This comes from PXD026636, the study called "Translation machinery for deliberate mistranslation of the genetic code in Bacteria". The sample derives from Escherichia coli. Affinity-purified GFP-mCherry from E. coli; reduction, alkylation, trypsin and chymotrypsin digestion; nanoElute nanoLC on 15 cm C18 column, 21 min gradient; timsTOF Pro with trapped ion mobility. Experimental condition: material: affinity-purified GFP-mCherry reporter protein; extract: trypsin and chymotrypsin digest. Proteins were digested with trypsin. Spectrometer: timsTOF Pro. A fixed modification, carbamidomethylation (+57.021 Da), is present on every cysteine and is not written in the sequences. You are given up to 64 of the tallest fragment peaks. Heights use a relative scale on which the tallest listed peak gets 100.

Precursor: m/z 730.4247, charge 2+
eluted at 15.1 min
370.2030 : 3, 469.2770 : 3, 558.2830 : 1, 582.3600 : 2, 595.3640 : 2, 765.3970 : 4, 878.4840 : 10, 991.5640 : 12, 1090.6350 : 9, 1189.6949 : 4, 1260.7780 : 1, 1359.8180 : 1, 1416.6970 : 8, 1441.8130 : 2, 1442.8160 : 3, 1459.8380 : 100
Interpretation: (+43.01)-GVAVVIINSNFKR
Certainty: 0.80
Observed mass: 1458.835 Da
Annotated peaks:
y6+ 765.3970
y7+ +I 878.4840
y8+ +I 991.5640
y9+ +V 1090.6350
y10+ +V 1189.6949
y10++ 595.3640
y12+ +VA 1359.8180
b4+ 370.2030
b5+ +V 469.2770
b6+ +I 582.3600
prec+ 1459.8380